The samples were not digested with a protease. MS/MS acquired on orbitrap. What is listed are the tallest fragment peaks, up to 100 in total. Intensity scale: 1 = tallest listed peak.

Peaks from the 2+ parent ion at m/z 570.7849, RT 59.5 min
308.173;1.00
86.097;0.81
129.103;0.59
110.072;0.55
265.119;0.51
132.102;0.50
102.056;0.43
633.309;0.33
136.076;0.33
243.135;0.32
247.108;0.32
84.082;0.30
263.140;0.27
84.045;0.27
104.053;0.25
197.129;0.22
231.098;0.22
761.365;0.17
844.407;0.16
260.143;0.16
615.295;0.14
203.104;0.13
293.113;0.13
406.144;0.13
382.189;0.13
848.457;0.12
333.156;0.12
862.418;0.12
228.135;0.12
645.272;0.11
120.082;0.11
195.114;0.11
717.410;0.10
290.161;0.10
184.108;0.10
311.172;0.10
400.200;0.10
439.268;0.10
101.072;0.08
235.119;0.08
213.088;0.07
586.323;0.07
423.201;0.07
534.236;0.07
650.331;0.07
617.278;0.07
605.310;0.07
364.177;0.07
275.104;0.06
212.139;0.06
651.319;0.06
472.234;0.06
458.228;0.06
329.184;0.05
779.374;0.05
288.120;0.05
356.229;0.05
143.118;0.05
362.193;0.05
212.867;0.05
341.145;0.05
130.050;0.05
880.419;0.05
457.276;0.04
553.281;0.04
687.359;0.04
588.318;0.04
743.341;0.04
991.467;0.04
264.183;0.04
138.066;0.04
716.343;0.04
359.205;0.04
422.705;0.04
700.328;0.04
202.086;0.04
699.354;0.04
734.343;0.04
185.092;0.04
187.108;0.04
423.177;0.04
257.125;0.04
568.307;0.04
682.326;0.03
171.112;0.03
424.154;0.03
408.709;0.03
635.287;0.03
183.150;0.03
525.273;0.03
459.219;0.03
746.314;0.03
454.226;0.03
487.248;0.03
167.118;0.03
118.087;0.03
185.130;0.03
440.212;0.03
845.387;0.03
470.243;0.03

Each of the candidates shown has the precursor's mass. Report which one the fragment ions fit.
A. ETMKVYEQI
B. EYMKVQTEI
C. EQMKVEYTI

Answer: B
Series b and y, matched ions: 2 for A, 10 for B and 1 for C.

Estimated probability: 99%
Ions assigned: 132.102 y1; 362.193 y3; 717.410 y6; 359.205 y6++; 848.457 y7; 293.113 b2; 424.154 b3; 651.319 b5; 779.374 b6; 880.419 b7; 243.135 y2-H2O; 472.234 y4-H2O; 275.104 b2-H2O; 406.144 b3-H2O; 534.236 b4-H2O; 633.309 b5-H2O; 761.365 b6-H2O; 862.418 b7-H2O; 991.467 b8-H2O; 102.056 a1; 265.119 a2; 311.172 int VQT-H2O; 329.184 int VQT; 356.229 int KVQ; 457.276 int KVQT; 458.228 int VQTE; 84.045 imm. E-H2O; 84.082 imm. K-NH3; 86.097 imm. L/I; 101.072 imm. Q; 104.053 imm. M; 136.076 imm. Y